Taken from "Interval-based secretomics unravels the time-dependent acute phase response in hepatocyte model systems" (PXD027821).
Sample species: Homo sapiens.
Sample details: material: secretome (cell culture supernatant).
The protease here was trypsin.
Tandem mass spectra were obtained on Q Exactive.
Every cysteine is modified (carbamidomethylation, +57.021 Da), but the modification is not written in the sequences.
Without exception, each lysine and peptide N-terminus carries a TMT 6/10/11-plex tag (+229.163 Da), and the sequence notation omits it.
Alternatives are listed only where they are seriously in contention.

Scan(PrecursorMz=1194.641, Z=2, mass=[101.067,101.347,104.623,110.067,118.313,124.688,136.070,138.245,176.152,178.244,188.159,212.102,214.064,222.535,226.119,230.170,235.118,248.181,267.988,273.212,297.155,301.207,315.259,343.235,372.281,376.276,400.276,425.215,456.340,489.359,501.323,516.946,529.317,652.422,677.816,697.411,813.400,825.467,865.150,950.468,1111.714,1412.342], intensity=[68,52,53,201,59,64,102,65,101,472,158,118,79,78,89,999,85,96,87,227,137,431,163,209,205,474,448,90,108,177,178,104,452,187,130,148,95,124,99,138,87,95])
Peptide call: AVEPAQQYDMFNIYIK
ID confidence: very strong, 99%
PTMs: only the fixed ones
Chemical formula: C105[13C]8H172N22[15N]2O30S
Cleavages seen: 8 of 15
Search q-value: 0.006
Protein's organism: Homo sapiens
Measured neutral mass: 2387.267 Da
Order not fixed by the main ion series: P4-A5, Q7-I13
Peak annotations: 230.170 [cleaved tag] | 273.212 [a1] | 297.155 [int(PAQ)] | 301.207 [b1] | 372.281 [a2] | 376.276 [y1] | 400.276 [b2] | 425.215 [int(PAQQ)] | 489.359 [y2] | 501.323 [a3] | 529.317 [b3] | 652.422 [y3] | 697.411 [b5] | 825.467 [b6]